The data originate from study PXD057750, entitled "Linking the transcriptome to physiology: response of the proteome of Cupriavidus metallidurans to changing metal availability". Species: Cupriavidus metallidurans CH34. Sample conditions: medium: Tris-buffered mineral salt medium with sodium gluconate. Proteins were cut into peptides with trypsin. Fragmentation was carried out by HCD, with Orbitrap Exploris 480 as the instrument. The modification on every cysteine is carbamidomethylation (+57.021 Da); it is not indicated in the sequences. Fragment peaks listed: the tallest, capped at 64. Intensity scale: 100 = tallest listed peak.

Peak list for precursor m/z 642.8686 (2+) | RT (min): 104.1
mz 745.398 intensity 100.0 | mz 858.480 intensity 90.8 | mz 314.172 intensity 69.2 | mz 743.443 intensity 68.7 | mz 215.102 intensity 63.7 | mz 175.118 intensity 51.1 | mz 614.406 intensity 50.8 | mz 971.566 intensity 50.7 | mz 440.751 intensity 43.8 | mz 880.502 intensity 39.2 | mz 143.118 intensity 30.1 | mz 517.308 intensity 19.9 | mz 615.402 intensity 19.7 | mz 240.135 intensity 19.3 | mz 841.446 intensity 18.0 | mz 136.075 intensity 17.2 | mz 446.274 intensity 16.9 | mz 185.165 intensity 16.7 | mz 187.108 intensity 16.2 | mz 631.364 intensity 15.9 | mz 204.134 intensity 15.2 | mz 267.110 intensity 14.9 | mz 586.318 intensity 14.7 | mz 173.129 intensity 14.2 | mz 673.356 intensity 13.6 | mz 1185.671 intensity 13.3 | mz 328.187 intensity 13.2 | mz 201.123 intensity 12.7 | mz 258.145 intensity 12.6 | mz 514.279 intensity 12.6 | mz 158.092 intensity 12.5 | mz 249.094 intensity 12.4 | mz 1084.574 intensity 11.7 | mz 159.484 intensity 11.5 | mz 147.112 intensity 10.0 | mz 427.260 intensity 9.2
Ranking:
- VDVLINNAGITR (confidence 0.99)
Formula: C55H97N17O18; Calculated mass: 1283.7197 Da; Explained intensity: 55%
Assignments:
158.09	y1-NH3
175.12	y1
187.11	a2
215.10	b2
314.17	b3
328.19	int(DVL)
427.26	b4
446.27	y4
517.31	y5
631.36	y6
745.40	y7
841.45	y8-NH3
858.48	y8
971.57	y9
1185.67	y11